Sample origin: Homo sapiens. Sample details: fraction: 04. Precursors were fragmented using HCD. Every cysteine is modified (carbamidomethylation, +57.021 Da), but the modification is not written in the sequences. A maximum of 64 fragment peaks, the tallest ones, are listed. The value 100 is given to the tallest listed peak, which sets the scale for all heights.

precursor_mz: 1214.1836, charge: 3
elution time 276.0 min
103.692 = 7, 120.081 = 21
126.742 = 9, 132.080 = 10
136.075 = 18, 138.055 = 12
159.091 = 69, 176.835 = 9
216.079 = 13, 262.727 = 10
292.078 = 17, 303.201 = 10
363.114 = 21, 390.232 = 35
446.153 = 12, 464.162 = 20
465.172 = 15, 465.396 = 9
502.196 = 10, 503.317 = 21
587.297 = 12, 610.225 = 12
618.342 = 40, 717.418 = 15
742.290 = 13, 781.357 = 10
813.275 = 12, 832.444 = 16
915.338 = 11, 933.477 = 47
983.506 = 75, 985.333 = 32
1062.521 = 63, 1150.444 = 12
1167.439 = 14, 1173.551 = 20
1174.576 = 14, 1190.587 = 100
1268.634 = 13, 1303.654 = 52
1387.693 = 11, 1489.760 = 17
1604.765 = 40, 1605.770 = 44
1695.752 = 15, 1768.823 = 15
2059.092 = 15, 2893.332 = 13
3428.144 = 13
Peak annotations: 303.201 y3 +GVK; 390.232 y4 +S; 503.317 y5 +L; 618.342 y6 +D; 717.418 y7 +V; 832.444 y8 +D; 933.477 y9 +T; 1062.521 y10 +E; 1190.587 y11 +Q; 1303.654 y12 +L; 1489.760 y13 +W; 1604.765 y14 +D; 292.078 b2 +CM; 363.114 b3 +A; 464.162 b4 +T; 813.275 b7 +YGE; 985.333 b9 +GD; 1173.551 y11-NH3; 446.153 b4-H2O; 465.172 int(YDW); 120.081 immonium F; 136.075 immonium Y; 159.091 immonium W; 1605.770 y14 isotope
Leading candidate: CMATYGEGDPTDNAQDFYDWLQETDVDLSGVK (0.99)
Monoisotopic mass: 3639.5294 Da; Error: -0.1 ppm; Matched intensity: 68%; Backbone bonds with an ion: 17 of 31; Measured neutral mass: 3639.529 Da; Order not fixed by the main ion series: C1-M2, Y5-E7, G8-D9, P10-Y18, G30-K32